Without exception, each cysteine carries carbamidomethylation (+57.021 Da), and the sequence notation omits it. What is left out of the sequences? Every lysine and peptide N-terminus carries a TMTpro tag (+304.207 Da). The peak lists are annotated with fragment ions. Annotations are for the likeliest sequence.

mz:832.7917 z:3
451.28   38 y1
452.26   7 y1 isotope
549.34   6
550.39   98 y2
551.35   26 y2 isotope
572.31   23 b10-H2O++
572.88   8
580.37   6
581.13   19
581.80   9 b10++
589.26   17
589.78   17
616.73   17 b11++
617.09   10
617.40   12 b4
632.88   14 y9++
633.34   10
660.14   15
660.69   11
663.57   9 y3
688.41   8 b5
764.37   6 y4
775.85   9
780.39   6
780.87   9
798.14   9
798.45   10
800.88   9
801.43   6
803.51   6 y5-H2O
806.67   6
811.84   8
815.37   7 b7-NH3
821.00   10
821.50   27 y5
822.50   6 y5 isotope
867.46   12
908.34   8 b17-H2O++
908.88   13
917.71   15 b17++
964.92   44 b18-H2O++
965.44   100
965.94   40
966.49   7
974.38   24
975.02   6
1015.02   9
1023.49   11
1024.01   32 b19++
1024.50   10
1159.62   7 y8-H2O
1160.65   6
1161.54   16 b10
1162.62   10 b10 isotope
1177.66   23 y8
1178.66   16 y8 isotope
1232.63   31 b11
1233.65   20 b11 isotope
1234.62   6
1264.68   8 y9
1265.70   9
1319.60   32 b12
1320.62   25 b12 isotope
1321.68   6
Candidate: SGPAASGDTLASPMQGTIVK (prob. 0.99)
Mods: only the fixed ones; Error: -0.7 ppm; Cleavages seen: 10 of 19; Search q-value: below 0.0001; Observed mass: 2495.353 Da

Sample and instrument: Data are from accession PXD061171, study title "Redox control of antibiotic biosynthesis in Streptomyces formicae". The sample is from Streptomyces formicae. The sample: material: whole-cell biomass; medium: SFM agar; time: 5 days growth. The digest was prepared with trypsin. Instrument: Orbitrap Eclipse, CID. Expect fragment mass errors of up to 0.5 m/z.